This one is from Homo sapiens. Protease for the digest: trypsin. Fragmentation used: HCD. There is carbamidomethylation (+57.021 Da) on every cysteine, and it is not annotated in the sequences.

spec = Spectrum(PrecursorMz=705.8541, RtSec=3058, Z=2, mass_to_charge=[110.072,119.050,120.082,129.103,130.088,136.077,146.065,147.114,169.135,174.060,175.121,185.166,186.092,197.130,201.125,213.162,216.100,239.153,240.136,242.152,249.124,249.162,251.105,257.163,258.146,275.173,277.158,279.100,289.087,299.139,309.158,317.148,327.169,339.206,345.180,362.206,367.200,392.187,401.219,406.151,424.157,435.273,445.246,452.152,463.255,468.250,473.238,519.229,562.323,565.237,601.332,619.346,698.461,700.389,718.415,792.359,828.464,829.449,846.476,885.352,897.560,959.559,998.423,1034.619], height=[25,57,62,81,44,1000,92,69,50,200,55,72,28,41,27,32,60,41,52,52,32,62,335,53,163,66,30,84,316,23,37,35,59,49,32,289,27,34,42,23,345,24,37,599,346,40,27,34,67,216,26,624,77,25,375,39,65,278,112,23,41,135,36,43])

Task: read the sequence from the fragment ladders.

Taking the precursor at m/z 705.8541 with its charge of 2+, we get a neutral mass of 1409.694 Da.

y ions in order from the C-terminus, measured from water plus a proton (19.018):
y1 147.114: +128.096 = K
y2 275.173: +128.059 = Q
y3 362.206: +87.033 = S
y4 463.255: +101.049 = T
y5 562.323: +99.068 = V
y6 619.346: +57.023 = G
y7 718.415: +99.069 = V
y8 846.476: +128.061 = Q
y9 959.559: +113.083 = L/I
MH+ minus the last y ion: 451.14 = a gap, not read here

b series, N-terminal end first, starting from the mass of a proton (1.007):
b1 174.060: +173.053 = M with the terminal +42.01
b2 289.087: +115.027 = D
b3 452.152: +163.065 = Y
b4 565.237: +113.085 = L/I
b6 792.359: +227.122 = a gap that fits A + R, or L/I + N, or Q + V (order open)

(+42.01)-MDYLQVGVTSQK, calculated mass 1409.686 Da, is the peptide that was matched. The ladders do not distinguish L from I.

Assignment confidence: confident, 99%
Labelled peaks: 129.103 [y1-18] | 130.088 [y1-17] | 136.077 [imm Y] | 146.065 [a1] | 147.114 [y1] | 174.060 [b1] | 201.125 [int. VT] | 216.100 [int. SQ] | 242.152 [int. LQ] | 249.162 [int. YL-28] | 251.105 [int. DY-28] | 257.163 [y2-18] | 258.146 [y2-17] | 275.173 [y2] | 277.158 [int. YL] | 279.100 [int. DY] | 289.087 [b2] | 299.139 [int. TSQ-18] | 317.148 [int. TSQ] | 345.180 [y3-17] | 362.206 [y3] | 392.187 [int. DYL] | 424.157 [a3] | 445.246 [y4-18] | 452.152 [b3] | 463.255 [y4] | 562.323 [y5] | 565.237 [b4] | 601.332 [y6-18] | 619.346 [y6] | 718.415 [y7] | 792.359 [b6] | 828.464 [y8-18] | 829.449 [y8-17] | 846.476 [y8] | 959.559 [y9]